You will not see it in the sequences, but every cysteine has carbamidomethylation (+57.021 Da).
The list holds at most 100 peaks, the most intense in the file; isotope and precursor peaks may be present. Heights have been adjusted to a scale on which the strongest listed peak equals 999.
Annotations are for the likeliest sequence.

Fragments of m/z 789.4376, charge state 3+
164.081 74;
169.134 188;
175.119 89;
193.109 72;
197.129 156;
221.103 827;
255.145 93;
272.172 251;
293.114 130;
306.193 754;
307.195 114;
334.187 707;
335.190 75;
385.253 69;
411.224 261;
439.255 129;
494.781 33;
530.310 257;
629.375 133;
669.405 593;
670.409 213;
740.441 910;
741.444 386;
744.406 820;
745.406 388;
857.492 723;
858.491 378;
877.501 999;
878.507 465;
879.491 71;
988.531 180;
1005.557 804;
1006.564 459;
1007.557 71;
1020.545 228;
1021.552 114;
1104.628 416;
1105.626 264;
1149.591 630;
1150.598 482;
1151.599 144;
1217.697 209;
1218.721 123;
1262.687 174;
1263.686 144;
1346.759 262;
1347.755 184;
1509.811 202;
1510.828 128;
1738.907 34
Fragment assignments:
ion	m/z
y1 +R	175.119
y2 +P	272.172
y3 +L	385.253
y6 +GNI	669.405
y7 +A	740.441
y8 +H	877.501
y8^2	439.255
y9 +Q	1005.557
y10 +V	1104.628
y11 +L	1217.697
y12 +E	1346.759
y13 +Y	1509.811
b1 +(+26.02)-H	164.081
b2 +G	221.103
b3 +L	334.187
b5 +PV	530.310
b6 +V	629.375
b7 +D	744.406
b8 +L	857.492
b9 +Y	1020.545
b10 +E	1149.591
b11 +L	1262.687
y2-NH3	255.145
y9-NH3	988.531
a2	193.109
a3	306.193
int(PV-CO)	169.134
int(PV)	197.129
int(YE)	293.114
int(PVVD)	411.224
a3 M+1	307.195
b3 M+1	335.190
y6 M+1	670.409
y7 M+1	741.444
b7 M+1	745.406
b8 M+1	858.491
y8 M+1	878.507
y9 M+1	1006.564
b9 M+1	1021.552
y10 M+1	1105.626
b10 M+1	1150.598
b10 M+2	1151.599
b11 M+1	1263.686
y12 M+1	1347.755
ID: (+26.02)-HGLPVVDLYELVQHAGNILPR
Confidence: 0.75
Measured neutral mass: 2365.291 Da

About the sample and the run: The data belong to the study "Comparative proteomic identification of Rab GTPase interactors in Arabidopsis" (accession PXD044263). Biological source: Arabidopsis thaliana. Sample conditions: strain: Col-0; material: roots; treatment: naphthyl acetic acid; dose: 5 µM; time: 3 days after treatment (17 days growth); medium: 0.3x Murashige and Skoog, 1% sucrose, liquid; extract: anti-GFP co-immunoprecipitation of crosslinked microsomes. Proteins were cut into peptides with trypsin. What were the spectra measured on? Q Exactive.